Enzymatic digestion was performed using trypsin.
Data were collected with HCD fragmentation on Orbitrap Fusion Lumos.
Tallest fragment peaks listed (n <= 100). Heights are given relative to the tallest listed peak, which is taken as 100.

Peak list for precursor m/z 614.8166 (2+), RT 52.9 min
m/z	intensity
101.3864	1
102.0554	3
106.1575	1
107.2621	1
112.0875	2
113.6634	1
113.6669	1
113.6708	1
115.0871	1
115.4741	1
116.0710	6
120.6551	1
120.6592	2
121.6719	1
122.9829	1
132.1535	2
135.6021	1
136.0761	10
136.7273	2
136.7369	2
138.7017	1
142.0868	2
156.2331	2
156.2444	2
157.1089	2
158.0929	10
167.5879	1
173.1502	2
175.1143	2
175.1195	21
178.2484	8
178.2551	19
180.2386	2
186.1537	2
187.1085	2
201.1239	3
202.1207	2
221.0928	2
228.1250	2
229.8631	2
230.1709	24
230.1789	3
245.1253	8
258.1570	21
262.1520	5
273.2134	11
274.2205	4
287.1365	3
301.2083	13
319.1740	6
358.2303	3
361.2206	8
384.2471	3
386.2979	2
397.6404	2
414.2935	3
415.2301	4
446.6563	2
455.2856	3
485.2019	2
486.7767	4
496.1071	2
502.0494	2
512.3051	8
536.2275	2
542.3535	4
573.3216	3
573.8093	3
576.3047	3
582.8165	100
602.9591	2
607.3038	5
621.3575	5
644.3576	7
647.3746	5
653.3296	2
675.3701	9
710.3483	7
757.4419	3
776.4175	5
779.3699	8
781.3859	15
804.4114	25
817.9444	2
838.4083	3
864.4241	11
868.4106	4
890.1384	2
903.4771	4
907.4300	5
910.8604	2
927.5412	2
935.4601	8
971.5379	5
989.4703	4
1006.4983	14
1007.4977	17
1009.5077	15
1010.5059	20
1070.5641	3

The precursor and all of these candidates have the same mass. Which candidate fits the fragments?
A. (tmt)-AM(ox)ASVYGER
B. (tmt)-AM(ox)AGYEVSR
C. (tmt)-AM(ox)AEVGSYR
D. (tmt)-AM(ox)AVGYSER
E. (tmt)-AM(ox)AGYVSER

Selected: B, (tmt)-AM(ox)AGYEVSR.

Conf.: 99%
Peak labels: {"y(1)": 175.1195, "y(2)": 262.1520, "y(3)": 361.2206, "y(5)": 653.3296, "y(6)": 710.3483, "y(7)": 781.3859, "b(1)": 301.2083, "b(4)": 576.3047, "b(6)": 868.4106, "y(1)-H2O": 157.1089, "y(1)-NH3": 158.0929, "y(2)-NH3": 245.1253, "y(8)-CH4SO": 864.4241, "b(2)-CH4SO": 384.2471, "b(3)-CH4SO": 455.2856, "b(4)-CH4SO": 512.3051, "b(5)-CH4SO": 675.3701, "b(6)-CH4SO": 804.4114, "b(7)-CH4SO": 903.4771, "a(1)": 273.2134, "p-CH4SO++": 582.8165, "E immonium": 102.0554, "R-NH3 immonium": 112.0875, "Y immonium": 136.0761, "cleaved tag": 230.1709}